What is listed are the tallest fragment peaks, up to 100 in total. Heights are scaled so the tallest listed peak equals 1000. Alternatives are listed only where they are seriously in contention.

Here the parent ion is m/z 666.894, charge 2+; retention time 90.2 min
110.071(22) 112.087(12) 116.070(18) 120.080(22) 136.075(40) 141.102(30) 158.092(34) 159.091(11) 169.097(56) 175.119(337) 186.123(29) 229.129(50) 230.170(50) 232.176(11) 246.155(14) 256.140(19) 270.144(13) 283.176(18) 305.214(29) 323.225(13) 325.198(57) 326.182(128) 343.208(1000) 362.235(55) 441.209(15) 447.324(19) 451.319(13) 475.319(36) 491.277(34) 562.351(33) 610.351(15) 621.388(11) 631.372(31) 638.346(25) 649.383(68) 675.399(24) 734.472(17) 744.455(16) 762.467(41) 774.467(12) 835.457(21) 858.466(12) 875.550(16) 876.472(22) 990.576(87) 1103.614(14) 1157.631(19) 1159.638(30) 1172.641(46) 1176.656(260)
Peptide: (tmtpro)-GLSSILDPAR [confident]
Modified residues: a TMTpro tag on the N-terminus
Formula: C52[13C]7H102N14[15N]2O18
Calculated monoisotopic mass: 1331.7734 Da
Matched intensity: 73%
Bond coverage: 9 of 9
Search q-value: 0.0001
Protein match: Rho guanine nucleotide exchange factor 1 (Arhgef1, Q61210)
Position in protein: 262-271
Assigned peaks:
112.087 → imm(R-NH3)
141.102 → int. PA-CO
158.092 → y1-NH3
169.097 → int. PA
175.119 → y1
229.129 → y2-NH3
246.155 → y2
305.214 → whole tag
325.198 → y3-H2O
326.182 → y3-NH3
343.208 → y3
362.235 → b1
441.209 → y4-NH3
447.324 → a2
475.319 → b2
562.351 → b3
621.388 → a4
631.372 → b4-H2O
649.383 → b4
734.472 → a5
744.455 → b5-H2O
762.467 → b5
858.466 → y8
875.550 → b6
990.576 → b7

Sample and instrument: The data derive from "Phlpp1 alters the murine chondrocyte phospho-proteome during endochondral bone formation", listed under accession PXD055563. Organism of origin: Mus musculus. Sample details: material: chondrocytes; extract: total protein (unenriched); fraction: 11. The enzyme used for digestion was trypsin. Note that the instrument was Orbitrap Fusion Lumos.